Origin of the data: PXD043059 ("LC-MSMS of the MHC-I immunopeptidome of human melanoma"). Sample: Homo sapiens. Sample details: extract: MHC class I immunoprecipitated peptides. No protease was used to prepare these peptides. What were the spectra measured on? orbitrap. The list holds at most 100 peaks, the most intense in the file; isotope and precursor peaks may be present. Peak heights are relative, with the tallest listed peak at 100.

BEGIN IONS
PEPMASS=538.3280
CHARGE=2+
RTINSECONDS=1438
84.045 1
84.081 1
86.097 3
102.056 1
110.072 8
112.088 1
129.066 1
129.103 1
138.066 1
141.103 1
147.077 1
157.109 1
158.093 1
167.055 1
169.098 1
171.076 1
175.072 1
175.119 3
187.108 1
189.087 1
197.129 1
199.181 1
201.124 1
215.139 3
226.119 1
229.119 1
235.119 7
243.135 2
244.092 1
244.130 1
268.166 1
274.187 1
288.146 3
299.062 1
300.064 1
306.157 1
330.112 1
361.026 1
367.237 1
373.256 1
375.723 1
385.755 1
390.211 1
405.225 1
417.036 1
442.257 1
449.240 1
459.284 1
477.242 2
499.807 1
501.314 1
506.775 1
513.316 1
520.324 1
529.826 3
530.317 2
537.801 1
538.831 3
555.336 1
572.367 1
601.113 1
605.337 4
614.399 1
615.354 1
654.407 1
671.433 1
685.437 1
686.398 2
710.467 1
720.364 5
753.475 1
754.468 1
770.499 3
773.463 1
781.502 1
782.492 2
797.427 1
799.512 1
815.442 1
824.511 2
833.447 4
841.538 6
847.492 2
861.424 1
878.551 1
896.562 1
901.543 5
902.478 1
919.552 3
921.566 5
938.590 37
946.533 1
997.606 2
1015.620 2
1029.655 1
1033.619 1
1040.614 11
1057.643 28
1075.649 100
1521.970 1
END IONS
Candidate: HPAVVIRQR
Confidence: confident
Alternative assignments: none
Modifications: none
Chemical formula: C47H82N18O11
Calculated mass: 1074.6410 Da
Precursor error: +0.4 ppm
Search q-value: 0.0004
Source protein: Large ribosomal subunit protein uL14 (RPL23, P62829)
Location: 77-85
Organism: Homo sapiens
Neutral mass: 1074.641 Da
Order taken from the database: R7-Q8
Assigned peaks: 175.119 is y1 | 459.284 is y3 | 572.367 is y4 | 671.433 is y5 | 770.499 is y6 | 385.755 is y6^2 | 841.538 is y7 | 938.590 is y8 | 235.119 is b2 | 306.157 is b3 | 405.225 is b4 | 901.543 is b8 | 157.109 is y1-H2O | 158.093 is y1-NH3 | 442.257 is y3-NH3 | 555.336 is y4-NH3 | 654.407 is y5-NH3 | 753.475 is y6-NH3 | 824.511 is y7-NH3 | 921.566 is y8-NH3 | 288.146 is b3-H2O | 1075.649 is precursor | 268.166 is internal-PAV | 367.237 is internal-PAVV | 84.045 is Imm-Q-NH3 | 86.097 is Imm-L/I | 110.072 is Imm-H | 112.088 is Imm-R-NH3